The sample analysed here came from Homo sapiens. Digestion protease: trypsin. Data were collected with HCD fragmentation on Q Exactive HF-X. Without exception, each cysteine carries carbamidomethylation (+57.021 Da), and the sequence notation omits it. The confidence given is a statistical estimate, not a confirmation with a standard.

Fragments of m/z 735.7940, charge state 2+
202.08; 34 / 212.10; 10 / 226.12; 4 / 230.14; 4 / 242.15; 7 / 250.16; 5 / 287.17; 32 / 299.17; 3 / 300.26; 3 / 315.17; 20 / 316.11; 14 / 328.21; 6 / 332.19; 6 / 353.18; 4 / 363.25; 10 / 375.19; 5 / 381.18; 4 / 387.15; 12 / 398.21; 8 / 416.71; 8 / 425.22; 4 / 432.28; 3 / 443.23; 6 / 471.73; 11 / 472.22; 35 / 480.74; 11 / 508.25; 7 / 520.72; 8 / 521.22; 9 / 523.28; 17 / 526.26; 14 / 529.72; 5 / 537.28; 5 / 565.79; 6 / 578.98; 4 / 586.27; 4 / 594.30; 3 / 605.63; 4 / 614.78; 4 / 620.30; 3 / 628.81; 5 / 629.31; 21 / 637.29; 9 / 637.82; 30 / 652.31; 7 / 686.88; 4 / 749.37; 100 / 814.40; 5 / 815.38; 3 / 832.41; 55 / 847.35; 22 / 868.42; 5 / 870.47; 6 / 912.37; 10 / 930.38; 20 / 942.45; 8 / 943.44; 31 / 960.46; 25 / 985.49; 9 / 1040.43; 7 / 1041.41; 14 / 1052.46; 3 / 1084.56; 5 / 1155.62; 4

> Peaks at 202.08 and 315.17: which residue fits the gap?
Gap: 113.09 | Match: leucine or isoleucine (L/I) | Residue mass: 113.08

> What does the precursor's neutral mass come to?
(m/z − 1.00728) × 2 = 1469.573 Da.

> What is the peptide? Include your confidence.
1) SGGLQT[Phospho]PECLS[Phospho]R[Label:13C(6)] - secure

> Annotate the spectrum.
ion	m/z
y6	847.35
b3	202.08
b4	315.17
b5	443.23
y2-H3PO4	250.16
y3-H3PO4	363.25
y4-H3PO4	523.28
y5-H3PO4	652.31
y6-H3PO4	749.37
y6-H3PO4++	375.19
y7-H3PO4	930.38
y8-H3PO4++	529.72
y9-H3PO4++	586.27
y10-H3PO4++	614.78
b5-H2O	425.22
b6-H3PO4	526.26
b9-H3PO4	912.37
a4	287.17
int(GLQ)	299.17